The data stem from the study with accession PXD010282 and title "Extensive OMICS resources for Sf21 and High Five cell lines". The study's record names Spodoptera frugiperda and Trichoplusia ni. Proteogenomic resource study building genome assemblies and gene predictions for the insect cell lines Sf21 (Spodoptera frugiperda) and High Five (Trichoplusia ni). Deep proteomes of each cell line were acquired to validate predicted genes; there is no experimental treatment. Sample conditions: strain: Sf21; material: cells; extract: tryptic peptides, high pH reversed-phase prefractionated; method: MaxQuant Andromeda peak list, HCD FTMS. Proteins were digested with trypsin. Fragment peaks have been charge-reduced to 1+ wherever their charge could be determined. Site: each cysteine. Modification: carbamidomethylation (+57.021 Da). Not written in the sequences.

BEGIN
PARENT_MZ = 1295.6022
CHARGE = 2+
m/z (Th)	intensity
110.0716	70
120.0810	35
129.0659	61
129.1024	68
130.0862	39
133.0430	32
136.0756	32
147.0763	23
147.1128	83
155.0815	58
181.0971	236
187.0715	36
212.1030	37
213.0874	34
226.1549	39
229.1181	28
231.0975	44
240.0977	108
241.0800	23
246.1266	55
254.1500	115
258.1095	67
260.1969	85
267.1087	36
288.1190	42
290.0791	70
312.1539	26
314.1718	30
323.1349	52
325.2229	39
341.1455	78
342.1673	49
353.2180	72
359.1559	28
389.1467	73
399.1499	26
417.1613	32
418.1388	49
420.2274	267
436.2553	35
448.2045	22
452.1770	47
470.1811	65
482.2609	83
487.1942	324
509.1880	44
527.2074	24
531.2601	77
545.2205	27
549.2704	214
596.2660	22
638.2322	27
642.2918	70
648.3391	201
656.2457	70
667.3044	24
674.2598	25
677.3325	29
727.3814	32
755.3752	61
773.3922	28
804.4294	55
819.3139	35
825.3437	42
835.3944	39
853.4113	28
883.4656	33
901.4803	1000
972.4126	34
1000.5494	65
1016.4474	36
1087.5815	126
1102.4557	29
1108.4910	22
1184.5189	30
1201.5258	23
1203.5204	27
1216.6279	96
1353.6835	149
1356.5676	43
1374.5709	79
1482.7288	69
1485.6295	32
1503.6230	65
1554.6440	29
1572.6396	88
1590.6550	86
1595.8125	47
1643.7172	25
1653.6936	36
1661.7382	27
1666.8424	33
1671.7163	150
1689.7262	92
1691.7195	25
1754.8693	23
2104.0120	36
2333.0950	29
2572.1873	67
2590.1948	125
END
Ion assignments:
147.1128	y1 +K
260.1969	y2 +L
420.2274	y3 +C
549.2704	y4 +E
648.3391	y5 +V
804.4294	y7 +GV
901.4803	y8 +P
1000.5494	y9 +V
1087.5815	y10 +S
1216.6279	y11 +E
1353.6835	y12 +H
1482.7288	y13 +E
1595.8125	y14 +L
1666.8424	y15 +A
2333.0950	y21
258.1095	b2 +EQ
359.1559	b3 +T
545.2205	b5 +EG
674.2598	b6 +E
1374.5709	b12
1503.6230	b13 +E
1590.6550	b14 +S
1689.7262	b15 +V
129.1024	y1-H2O
130.0862	y1-NH3
531.2601	y4-H2O
883.4656	y8-H2O
240.0977	b2-H2O
241.0800	b2-NH3
341.1455	b3-H2O
527.2074	b5-H2O
656.2457	b6-H2O
819.3139	b7-H2O
1356.5676	b12-H2O
1572.6396	b14-H2O
1671.7163	b15-H2O
1661.7382	a15
2590.1948	p
155.0815	internal-PG
187.0715	internal-EG
213.0874	internal-TE-H2O
229.1181	internal-VE
231.0975	internal-TE
254.1500	internal-VPG
267.1087	internal-EH
288.1190	internal-TEG
290.0791	internal-EC
314.1718	internal-ALE
353.2180	internal-VPGV
389.1467	internal-VEC
417.1613	internal-TEGE
482.2609	internal-PGVVE
642.2918	internal-PGVVEC
110.0716	H immonium
133.0430	C(cam) immonium
136.0756	Y immonium
Peptide matches:
#1 EQTEGEYSALEHESVPGVVECLK (almost certain, 99%)
Modified residues: only the fixed ones | Chemical formula: C110H172N28O42S | Monoisotopic mass: 2589.1905 Da | Explained intensity: 70% | Cleavages seen: 18 of 22 | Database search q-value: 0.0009